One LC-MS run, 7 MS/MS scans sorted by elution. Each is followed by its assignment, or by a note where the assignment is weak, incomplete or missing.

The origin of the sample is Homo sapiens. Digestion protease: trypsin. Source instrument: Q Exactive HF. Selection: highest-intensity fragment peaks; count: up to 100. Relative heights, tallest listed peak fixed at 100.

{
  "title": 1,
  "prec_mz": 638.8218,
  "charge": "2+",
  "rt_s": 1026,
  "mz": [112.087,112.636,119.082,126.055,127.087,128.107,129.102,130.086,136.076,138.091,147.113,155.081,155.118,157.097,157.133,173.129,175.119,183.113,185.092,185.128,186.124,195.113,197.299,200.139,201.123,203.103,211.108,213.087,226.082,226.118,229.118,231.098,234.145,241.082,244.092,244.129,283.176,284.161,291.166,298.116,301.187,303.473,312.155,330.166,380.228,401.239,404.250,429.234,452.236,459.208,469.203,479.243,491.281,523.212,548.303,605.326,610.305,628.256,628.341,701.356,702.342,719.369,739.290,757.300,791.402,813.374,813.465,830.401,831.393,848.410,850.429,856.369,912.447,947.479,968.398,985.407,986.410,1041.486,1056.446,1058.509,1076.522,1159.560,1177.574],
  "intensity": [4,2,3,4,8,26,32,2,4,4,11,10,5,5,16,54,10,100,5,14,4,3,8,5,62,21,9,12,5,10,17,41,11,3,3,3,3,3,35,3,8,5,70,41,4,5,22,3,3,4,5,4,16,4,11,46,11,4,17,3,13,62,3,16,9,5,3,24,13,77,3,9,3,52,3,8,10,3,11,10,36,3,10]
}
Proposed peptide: VTEVENGGSLGSK
Estimated confidence: very strong
Matched intensity: 74% | Protein match: Pyruvate kinase PKM (PKM, P14618) | Protein positions: 194-206
Peaks accounted for: y1-H2O at 129.102 | y1-NH3 at 130.086 | y1 at 147.113 | a2 at 173.129 | b2-H2O at 183.113 | b2 at 201.123 | int(TE-CO) at 203.103 | int(EV-H2O) at 211.108 | int(TE-H2O) at 213.087 | int(EN-H2O) at 226.082 | int(EV) at 229.118 | int(TE) at 231.098 | y2 at 234.145 | int(EN) at 244.092 | y3 at 291.166 | b3-H2O at 312.155 | b3 at 330.166 | a4 at 401.239 | y4 at 404.250 | b4 at 429.234 | int(TEVE) at 459.208 | y5 at 491.281 | y6 at 548.303 | y7 at 605.326 | y8-H2O at 701.356 | y8-NH3 at 702.342 | y8 at 719.369 | y9-H2O at 830.401 | y9 at 848.410 | b9-NH3 at 856.369 | y10 at 947.479 | y11-H2O at 1058.509 | y11 at 1076.522 | y12-H2O at 1159.560 | y12 at 1177.574

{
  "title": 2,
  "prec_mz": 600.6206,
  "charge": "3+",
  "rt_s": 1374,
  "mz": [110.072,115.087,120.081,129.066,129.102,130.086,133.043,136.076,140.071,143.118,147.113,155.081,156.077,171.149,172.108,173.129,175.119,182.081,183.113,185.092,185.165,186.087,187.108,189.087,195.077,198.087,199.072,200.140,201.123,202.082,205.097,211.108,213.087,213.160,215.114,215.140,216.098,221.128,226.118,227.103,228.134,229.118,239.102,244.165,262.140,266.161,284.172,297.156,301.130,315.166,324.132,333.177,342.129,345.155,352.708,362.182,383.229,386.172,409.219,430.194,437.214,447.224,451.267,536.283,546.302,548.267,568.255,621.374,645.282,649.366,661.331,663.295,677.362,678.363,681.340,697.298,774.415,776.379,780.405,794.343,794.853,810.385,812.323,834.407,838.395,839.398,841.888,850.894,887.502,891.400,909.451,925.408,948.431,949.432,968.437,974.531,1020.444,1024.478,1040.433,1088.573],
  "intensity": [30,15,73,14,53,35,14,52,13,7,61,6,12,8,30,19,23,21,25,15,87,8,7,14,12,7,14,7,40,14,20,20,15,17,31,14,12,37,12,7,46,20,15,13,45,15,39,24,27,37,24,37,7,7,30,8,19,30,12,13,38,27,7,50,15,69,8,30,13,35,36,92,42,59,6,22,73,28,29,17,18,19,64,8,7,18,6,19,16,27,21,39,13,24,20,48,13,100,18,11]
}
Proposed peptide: VIEH[Carbamidomethyl]IMEDLDTNADK
Estimated confidence: weak
Could also be: VIE[Carbamidomethyl]HIMEDLDTNADK - very weak
Peaks accounted for for the leading candidate: Imm-H at 110.072 | y1-H2O at 129.102 | y1-NH3 at 130.086 | y1 at 147.113 | a2 at 185.165 | b2 at 213.160 | y2 at 262.140 | y3-H2O at 315.166 | y3 at 333.177 | y4-NH3 at 430.194 | int(IEH[Carbamidomethyl]) at 437.214 | y4 at 447.224 | b4 at 536.283 | y5 at 548.267 | int(EH[Carbamidomethyl]IM) at 568.255 | a5 at 621.374 | y6-H2O at 645.282 | b5 at 649.366 | y6 at 663.295 | y7 at 776.379 | b6 at 780.405 | y14-H2O++ at 841.888 | y14++ at 850.894 | y8 at 891.400 | b7 at 909.451 | y9 at 1020.444 | b8 at 1024.478

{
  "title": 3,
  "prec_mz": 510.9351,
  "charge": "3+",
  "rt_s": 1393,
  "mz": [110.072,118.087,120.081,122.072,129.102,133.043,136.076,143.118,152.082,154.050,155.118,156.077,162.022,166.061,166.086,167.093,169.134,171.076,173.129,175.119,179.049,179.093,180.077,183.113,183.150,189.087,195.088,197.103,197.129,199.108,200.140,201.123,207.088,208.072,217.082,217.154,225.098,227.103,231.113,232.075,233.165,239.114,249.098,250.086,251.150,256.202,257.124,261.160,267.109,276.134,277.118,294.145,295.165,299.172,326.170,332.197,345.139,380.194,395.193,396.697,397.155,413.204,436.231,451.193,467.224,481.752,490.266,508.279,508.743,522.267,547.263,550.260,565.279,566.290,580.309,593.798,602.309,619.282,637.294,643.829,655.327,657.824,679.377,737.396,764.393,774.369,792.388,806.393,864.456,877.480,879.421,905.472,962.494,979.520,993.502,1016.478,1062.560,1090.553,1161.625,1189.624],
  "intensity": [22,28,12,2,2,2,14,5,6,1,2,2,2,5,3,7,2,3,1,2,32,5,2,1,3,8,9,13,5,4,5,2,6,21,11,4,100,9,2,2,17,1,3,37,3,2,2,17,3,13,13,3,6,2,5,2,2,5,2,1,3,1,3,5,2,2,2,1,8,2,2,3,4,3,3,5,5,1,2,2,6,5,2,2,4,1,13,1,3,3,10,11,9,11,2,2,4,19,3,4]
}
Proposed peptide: SHPEVSIEHLGQVV
Estimated confidence: very strong
Matched intensity: 36% | Protein match: Mucin-5AC (MUC5AC, P98088)
Peaks accounted for: Imm-H at 110.072 | y1 at 118.087 | a2 at 197.103 | b2-H2O at 207.088 | y2 at 217.154 | b2 at 225.098 | int(LGQ) at 299.172 | int(PEV) at 326.170 | int(IEH) at 380.194 | int(PEVS) at 413.204 | int(HLGQ) at 436.231 | b4 at 451.193 | int(SIEH) at 467.224 | b9++ at 508.743 | a5 at 522.267 | b5 at 550.260 | b11++ at 593.798 | b6-H2O at 619.282 | b6 at 637.294 | int(PEVSIE) at 655.327 | b12++ at 657.824 | y7-NH3 at 764.393 | y8-NH3 at 877.480 | b8 at 879.421 | b9 at 1016.478

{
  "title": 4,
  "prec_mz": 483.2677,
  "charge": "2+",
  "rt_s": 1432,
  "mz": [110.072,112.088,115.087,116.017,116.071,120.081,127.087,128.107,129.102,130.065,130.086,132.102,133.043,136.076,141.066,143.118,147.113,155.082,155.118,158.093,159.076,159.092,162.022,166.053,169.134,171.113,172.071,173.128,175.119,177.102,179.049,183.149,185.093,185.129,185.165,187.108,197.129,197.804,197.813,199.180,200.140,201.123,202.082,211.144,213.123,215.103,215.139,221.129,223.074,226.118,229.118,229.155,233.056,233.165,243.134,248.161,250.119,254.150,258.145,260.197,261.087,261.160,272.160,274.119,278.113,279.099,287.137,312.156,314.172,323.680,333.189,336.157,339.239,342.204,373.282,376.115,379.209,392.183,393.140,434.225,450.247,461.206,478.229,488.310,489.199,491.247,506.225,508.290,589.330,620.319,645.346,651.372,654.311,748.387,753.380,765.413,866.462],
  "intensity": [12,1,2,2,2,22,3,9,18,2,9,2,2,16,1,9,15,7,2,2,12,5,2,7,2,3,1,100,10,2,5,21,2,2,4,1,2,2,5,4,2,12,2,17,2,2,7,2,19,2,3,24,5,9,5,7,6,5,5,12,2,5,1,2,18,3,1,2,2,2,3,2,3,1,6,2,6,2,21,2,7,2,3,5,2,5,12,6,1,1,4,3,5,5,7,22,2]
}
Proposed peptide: SINYDLLK
Estimated confidence: very strong
Matched intensity: 40% | Protein match: Plastin-2 (LCP1, P13796) | Protein positions: 563-570
Peaks accounted for: y1-H2O at 129.102 | y1-NH3 at 130.086 | Imm-Y at 136.076 | y1 at 147.113 | a2 at 173.128 | b2 at 201.123 | y2 at 260.197 | int(DLL) at 342.204 | y3 at 373.282 | int(YDL) at 392.183 | int(NYD) at 393.140 | b4-NH3 at 461.206 | b4 at 478.229 | y4 at 488.310 | int(INYD) at 506.225 | y5 at 651.372 | y6-NH3 at 748.387 | y6 at 765.413

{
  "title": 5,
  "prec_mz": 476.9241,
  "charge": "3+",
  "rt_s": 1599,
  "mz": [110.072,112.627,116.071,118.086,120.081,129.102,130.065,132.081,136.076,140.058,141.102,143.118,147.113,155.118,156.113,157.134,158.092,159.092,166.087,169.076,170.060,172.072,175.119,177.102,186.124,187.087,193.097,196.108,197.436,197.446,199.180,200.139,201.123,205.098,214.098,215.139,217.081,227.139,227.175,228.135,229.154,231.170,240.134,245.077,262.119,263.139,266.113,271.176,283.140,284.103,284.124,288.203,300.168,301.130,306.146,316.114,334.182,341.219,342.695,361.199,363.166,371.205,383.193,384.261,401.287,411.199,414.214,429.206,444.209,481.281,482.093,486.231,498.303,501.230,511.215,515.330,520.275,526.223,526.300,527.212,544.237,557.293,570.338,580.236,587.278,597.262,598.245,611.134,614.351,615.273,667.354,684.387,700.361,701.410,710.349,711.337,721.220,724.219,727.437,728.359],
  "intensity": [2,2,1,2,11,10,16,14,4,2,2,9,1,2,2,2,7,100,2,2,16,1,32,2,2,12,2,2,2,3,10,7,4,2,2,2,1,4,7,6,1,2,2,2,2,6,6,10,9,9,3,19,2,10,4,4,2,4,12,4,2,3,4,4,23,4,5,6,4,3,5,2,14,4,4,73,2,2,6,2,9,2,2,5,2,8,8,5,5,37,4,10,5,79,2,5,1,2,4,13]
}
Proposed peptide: NGKEDAIWNLLR
Estimated confidence: very strong
Matched intensity: 71% | Protein match: Lactotransferrin (LTF, P02788) | Protein positions: 280-291
Peaks accounted for: y1-NH3 at 158.092 | Imm-W at 159.092 | b2 at 172.072 | y1 at 175.119 | int(GK) at 186.124 | int(LL-CO) at 199.180 | int(NL-CO) at 200.139 | int(ED-CO) at 217.081 | int(LL) at 227.175 | int(NL) at 228.135 | int(ED) at 245.077 | y2-NH3 at 271.176 | b3-NH3 at 283.140 | y2 at 288.203 | b3 at 300.168 | int(WN) at 301.130 | int(EDA) at 316.114 | int(NLL) at 341.219 | y5-NH3++ at 342.695 | int(AIW) at 371.205 | y3-NH3 at 384.261 | y3 at 401.287 | b4-H2O at 411.199 | int(IWN) at 414.214 | b4 at 429.206 | int(KEDA) at 444.209 | int(DAIW) at 486.231 | y4-NH3 at 498.303 | y4 at 515.330 | b5-H2O at 526.223 | b5-NH3 at 527.212 | b5 at 544.237 | a6 at 587.278 | b6-H2O at 597.262 | b6-NH3 at 598.245 | b6 at 615.273 | y5-NH3 at 684.387 | a7 at 700.361 | y5 at 701.410 | b7-H2O at 710.349 | b7-NH3 at 711.337 | b7 at 728.359

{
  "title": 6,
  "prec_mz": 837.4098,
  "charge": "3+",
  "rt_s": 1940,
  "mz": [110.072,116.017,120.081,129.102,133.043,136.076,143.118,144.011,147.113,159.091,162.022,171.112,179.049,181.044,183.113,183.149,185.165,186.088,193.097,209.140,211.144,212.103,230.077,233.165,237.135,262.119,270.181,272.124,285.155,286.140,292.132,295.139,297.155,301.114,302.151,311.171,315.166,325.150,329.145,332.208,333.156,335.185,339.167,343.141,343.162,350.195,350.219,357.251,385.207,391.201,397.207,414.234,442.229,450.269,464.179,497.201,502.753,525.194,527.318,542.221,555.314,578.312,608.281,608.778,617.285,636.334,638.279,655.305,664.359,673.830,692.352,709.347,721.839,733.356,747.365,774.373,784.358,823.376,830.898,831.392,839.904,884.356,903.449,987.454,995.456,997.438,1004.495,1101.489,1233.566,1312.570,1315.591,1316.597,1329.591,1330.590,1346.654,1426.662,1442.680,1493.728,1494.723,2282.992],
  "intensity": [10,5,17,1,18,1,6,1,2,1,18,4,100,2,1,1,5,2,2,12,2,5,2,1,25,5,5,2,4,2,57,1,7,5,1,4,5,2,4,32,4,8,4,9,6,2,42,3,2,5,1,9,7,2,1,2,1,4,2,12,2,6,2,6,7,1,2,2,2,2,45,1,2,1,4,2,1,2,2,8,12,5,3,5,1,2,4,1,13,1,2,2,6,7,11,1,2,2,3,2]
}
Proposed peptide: HVIPMNPNTNDLFNAVGDGIVLC[Carbamidomethyl]
Estimated confidence: very strong
Matched intensity: 76% | Protein match: Plastin-2 (LCP1, P13796) | Protein positions: 142-164
Peaks accounted for: Imm-H at 110.072 | Imm-F at 120.081 | Imm-C(cam) at 133.043 | int(AV-CO) at 143.118 | int(AV) at 171.112 | y1 at 179.049 | int(IP-CO) at 183.149 | int(NA) at 186.088 | a2 at 209.140 | int(IP) at 211.144 | int(NP) at 212.103 | int(ND) at 230.077 | b2 at 237.135 | int(FN) at 262.119 | int(GIV) at 270.181 | int(VGD) at 272.124 | int(NAV) at 285.155 | int(DGI) at 286.140 | y2 at 292.132 | int(VGDG) at 329.145 | b3-H2O at 332.208 | int(FNA) at 333.156 | int(PMN) at 343.141 | int(NDL) at 343.162 | b3 at 350.219 | int(DGIV) at 385.207 | y3 at 391.201 | b9++ at 502.753 | int(PNTND) at 542.221 | b5 at 578.312 | b11-H2O++ at 608.281 | b11-NH3++ at 608.778 | b11++ at 617.285 | int(PNTNDL) at 655.305 | a6 at 664.359 | b12++ at 673.830 | b6 at 692.352 | y7 at 733.356 | b13++ at 747.365 | b15-H2O++ at 830.898 | b15++ at 839.904 | b8 at 903.449 | b19-NH3++ at 995.456 | b9 at 1004.495 | b11 at 1233.566 | b12 at 1346.654 | b13 at 1493.728 | b13 iso1 at 1494.723

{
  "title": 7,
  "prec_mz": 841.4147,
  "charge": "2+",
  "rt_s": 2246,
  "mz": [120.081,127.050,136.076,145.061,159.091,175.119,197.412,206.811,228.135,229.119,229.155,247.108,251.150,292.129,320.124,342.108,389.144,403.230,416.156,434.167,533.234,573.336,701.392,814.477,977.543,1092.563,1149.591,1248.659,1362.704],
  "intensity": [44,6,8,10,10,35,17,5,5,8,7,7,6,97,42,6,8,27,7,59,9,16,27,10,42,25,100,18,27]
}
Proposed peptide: [Carbamidomethyl]-DFNVGDYIQAVLDR
Estimated confidence: weak
Could also be: D[Carbamidomethyl]FNVGDYIQAVLDR - very weak
Peaks accounted for for the leading candidate: Imm-F at 120.081 | Imm-Y at 136.076 | a1 at 145.061 | y1 at 175.119 | int(LD) at 229.119 | a2 at 292.129 | b2 at 320.124 | y3 at 403.230 | b3-H2O at 416.156 | b3 at 434.167 | b4 at 533.234 | y5 at 573.336 | y6 at 701.392 | y7 at 814.477 | y8 at 977.543 | y9 at 1092.563 | y10 at 1149.591 | y11 at 1248.659 | y12 at 1362.704